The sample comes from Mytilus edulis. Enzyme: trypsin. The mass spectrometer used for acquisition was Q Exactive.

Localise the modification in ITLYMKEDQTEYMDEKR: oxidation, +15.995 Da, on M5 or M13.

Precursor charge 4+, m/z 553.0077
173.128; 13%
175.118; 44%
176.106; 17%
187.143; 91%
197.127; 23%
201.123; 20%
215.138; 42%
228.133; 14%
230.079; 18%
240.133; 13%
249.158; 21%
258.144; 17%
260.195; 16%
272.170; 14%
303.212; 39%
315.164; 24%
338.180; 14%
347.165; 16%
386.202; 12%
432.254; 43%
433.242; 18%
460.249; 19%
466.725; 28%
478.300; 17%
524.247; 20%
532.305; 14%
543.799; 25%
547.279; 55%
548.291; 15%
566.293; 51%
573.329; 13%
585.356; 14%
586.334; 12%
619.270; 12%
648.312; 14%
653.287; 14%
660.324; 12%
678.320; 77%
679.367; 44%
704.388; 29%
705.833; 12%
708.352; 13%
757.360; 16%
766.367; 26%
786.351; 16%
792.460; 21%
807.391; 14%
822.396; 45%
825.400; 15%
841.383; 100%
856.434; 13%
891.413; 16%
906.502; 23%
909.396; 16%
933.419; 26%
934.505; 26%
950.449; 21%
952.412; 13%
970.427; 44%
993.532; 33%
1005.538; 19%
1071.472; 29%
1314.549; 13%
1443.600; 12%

Modified at M5: ITLYM(ox)KEDQTEYMDEKR. Ion evidence (y5 at 678.320, y6 at 841.383 and y7 at 970.427) fits M5, not M13.

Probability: 99%
Interpreted peaks: 175.118 -> y1; 187.143 -> a2; 197.127 -> b2-H2O; 215.138 -> b2; 240.133 -> internal-KE-H2O; 258.144 -> internal-KE; 303.212 -> y2; 432.254 -> y3; 547.279 -> y4; 678.320 -> y5; 786.351 -> y12++; 841.383 -> y6; 952.412 -> y7-H2O; 970.427 -> y7; 1071.472 -> y8; 1314.549 -> y10; 1443.600 -> y11